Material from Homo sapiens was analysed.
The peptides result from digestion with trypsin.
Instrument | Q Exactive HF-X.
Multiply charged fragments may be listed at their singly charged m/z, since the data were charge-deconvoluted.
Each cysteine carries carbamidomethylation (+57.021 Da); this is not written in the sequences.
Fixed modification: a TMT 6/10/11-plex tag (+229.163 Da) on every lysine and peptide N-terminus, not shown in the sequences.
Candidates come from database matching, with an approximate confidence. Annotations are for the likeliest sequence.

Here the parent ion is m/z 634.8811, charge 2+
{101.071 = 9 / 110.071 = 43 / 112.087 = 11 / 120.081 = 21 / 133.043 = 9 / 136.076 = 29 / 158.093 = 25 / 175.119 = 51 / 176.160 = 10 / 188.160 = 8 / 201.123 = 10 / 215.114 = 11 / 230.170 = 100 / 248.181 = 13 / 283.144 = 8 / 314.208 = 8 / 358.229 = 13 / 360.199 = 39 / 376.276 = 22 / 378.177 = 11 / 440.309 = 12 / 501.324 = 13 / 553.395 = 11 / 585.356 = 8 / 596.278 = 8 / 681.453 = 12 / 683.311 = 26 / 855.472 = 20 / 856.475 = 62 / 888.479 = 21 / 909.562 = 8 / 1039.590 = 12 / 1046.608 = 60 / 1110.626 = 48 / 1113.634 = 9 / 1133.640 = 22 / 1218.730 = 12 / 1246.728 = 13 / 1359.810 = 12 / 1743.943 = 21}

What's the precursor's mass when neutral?
Take the m/z, subtract 1.00728, multiply what remains by 2, and you get 1267.748 Da.

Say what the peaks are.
{"101.071": "immonium Q", "112.087": "immonium R-NH3", "158.093": "y1-NH3", "175.119": "y1", "230.170": "tag ion", "360.199": "y3", "440.309": "b2", "553.395": "b3", "681.453": "b4", "909.562": "b6"}

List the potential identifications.
#1 PILQIDNAR: 99%

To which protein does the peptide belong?
Keratin, type I cytoskeletal 16 (KRT16, P08779), residues 188 to 196.

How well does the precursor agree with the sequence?
The theoretical m/z is 634.8798, which gives an error of +2.0 ppm.